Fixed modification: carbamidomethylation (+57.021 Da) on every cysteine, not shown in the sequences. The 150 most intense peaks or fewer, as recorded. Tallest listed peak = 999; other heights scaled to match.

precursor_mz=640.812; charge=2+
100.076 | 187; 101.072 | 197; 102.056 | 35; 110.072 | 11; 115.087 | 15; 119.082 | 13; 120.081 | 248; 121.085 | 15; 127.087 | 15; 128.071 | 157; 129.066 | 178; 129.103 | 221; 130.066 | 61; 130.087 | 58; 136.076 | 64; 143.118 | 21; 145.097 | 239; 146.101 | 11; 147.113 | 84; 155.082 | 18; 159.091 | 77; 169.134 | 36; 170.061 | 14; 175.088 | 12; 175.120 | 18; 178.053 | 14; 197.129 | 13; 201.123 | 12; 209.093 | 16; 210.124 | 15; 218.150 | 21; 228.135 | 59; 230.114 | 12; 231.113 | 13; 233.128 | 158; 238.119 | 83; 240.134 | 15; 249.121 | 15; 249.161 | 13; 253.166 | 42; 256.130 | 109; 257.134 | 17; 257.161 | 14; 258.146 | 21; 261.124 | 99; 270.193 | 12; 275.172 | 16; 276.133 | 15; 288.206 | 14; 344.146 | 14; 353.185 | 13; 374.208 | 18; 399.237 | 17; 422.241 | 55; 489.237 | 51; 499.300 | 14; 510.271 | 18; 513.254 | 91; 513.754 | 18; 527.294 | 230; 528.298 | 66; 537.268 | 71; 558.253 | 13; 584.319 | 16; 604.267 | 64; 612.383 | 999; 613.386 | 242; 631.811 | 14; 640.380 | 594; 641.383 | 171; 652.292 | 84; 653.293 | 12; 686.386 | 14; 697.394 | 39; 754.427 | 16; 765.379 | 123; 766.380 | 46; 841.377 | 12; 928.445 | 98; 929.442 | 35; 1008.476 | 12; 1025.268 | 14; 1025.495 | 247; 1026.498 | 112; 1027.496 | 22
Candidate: (+27.99)-VQPYLDDFQK
ID confidence: 90%
Modified residues: formylation on the N-terminus
Elemental formula: C59H85N13O19
Monoisotopic mass: 1279.6085 Da
Explained intensity: 43%
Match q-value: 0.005
Protein match: Apolipoprotein A-I (APOA1, P02647)
Protein positions: 121-130
Protein's organism: Homo sapiens
Stretches of unproven order: none
Fragment annotation: 100.076 (a1) | 101.072 (immonium Q) | 120.081 (immonium F) | 121.085 (immonium F isotope) | 128.071 (b1) | 129.103 (y1-H2O) | 130.087 (y1-NH3) | 136.076 (immonium Y) | 147.113 (y1) | 228.135 (a2) | 238.119 (b2-H2O) | 256.130 (b2) | 257.134 (b2 isotope) | 257.161 (y2-H2O) | 258.146 (y2-NH3) | 275.172 (y2) | 344.146 (internal LDD) | 353.185 (b3) | 374.208 (internal PYL) | 422.241 (y3) | 489.237 (internal PYLD) | 513.254 (y8²⁺) | 513.754 (y8²⁺ isotope) | 537.268 (y4) | 604.267 (internal PYLDD) | 631.811 (p-H2O²⁺) | 652.292 (y5) | 653.293 (y5 isotope) | 765.379 (y6) | 766.380 (y6 isotope) | 841.377 (b7-H2O) | 928.445 (y7) | 929.442 (y7 isotope) | 1008.476 (y8-NH3) | 1025.495 (y8) | 1026.498 (y8 isotope) | 1027.496 (y8 2nd isotope)

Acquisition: The biological source of the sample is Homo sapiens. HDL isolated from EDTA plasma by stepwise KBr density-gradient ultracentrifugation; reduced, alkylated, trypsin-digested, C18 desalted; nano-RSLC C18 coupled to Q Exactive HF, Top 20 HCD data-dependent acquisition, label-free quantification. Conditions of this sample: material: HDL from plasma; clinical group: healthy control (potential kidney donor). Digestion was done with trypsin.